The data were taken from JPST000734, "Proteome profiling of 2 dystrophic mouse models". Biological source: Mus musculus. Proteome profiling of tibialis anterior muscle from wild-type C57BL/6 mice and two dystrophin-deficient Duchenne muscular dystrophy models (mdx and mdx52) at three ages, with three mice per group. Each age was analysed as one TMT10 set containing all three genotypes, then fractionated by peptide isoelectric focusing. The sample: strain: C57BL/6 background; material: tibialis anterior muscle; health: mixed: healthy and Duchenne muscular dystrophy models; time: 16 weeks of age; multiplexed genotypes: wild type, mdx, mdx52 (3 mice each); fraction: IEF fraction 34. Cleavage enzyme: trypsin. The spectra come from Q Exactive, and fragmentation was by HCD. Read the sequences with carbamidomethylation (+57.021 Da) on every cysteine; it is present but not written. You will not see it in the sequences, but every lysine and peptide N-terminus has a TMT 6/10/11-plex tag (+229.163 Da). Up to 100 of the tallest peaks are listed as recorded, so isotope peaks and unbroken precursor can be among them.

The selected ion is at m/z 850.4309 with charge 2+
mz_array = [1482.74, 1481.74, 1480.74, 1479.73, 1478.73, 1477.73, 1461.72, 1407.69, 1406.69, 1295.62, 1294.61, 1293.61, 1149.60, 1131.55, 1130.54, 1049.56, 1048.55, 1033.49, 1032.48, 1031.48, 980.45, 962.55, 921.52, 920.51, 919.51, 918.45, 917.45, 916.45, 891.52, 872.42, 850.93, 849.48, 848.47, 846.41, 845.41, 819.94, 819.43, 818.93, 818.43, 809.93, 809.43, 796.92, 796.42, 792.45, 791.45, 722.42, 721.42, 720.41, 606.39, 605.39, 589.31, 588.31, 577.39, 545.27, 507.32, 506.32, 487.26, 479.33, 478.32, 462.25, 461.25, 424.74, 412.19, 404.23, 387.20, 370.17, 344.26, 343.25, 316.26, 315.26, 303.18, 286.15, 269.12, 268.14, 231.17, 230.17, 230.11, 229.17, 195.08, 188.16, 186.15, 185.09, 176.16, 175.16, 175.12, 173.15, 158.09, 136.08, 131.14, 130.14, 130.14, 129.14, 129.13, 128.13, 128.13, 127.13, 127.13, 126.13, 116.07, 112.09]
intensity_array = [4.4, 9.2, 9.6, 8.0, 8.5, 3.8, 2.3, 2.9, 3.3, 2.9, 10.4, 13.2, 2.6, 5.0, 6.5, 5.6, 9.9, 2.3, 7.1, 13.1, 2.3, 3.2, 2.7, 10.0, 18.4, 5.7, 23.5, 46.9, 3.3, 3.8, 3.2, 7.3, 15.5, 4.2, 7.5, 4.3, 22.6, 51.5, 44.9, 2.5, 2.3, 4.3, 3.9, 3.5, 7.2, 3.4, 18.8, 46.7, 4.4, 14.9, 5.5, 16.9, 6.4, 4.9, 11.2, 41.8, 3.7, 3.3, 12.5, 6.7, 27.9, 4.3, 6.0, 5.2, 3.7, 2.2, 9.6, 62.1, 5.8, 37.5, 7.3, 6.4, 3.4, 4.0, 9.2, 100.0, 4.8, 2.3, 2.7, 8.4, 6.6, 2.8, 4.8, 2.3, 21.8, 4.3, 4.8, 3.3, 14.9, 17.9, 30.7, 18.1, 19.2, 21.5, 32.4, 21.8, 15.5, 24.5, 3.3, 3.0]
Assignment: LYVDAGAETM[Oxidation]TQR
Confidence: 0.99
Modified residues: oxidation on M10
Error: +1.3 ppm
Intensity explained: 86%
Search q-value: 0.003
Source protein: Adenylate kinase isoenzyme 1 (Ak1, Q9R0Y5)
Position in protein: 116-128
Termini: one end was not made by the enzyme
Order not shown by the fragments: none
Annotated peaks:
112.09: imm. R-NH3
126.13: reporter
127.13: reporter
127.13: reporter
128.13: reporter
128.13: reporter
129.13: reporter
129.14: reporter
130.14: reporter
130.14: reporter
131.14: reporter
136.08: imm. Y
158.09: y1-NH3
175.12: y1
230.17: whole tag
231.17: whole tag+i
286.15: y2-NH3
303.18: y2
315.26: a1
316.26: a1+i
343.25: b1
344.26: b1+i
387.20: y3-NH3
404.23: y3
478.32: a2
479.33: a2+i
487.26: y4-CH4SO
506.32: b2
507.32: b2+i
577.39: a3
588.31: y5-CH4SO
589.31: y5-CH4SO+i
605.39: b3
606.39: b3+i
720.41: b4
721.42: b4+i
722.42: b4+2i
791.45: b5
792.45: b5+i
818.43: p-CH4SO^2
818.93: p-CH4SO^2+i
819.43: p-CH4SO^2+2i
819.94: p-CH4SO^2+3i
845.41: y8-CH4SO
846.41: y8-CH4SO+i
848.47: b6
849.48: b6+i
891.52: a7
916.45: y9-CH4SO
917.45: y9-CH4SO+i
918.45: y9-CH4SO+2i
919.51: b7
920.51: b7+i
921.52: b7+2i
980.45: y9
1031.48: y10-CH4SO
1032.48: y10-CH4SO+i
1033.49: y10-CH4SO+2i
1048.55: b8
1049.56: b8+i
1130.54: y11-CH4SO
1131.55: y11-CH4SO+i
1149.60: b9
1293.61: y12-CH4SO
1294.61: y12-CH4SO+i
1295.62: y12-CH4SO+2i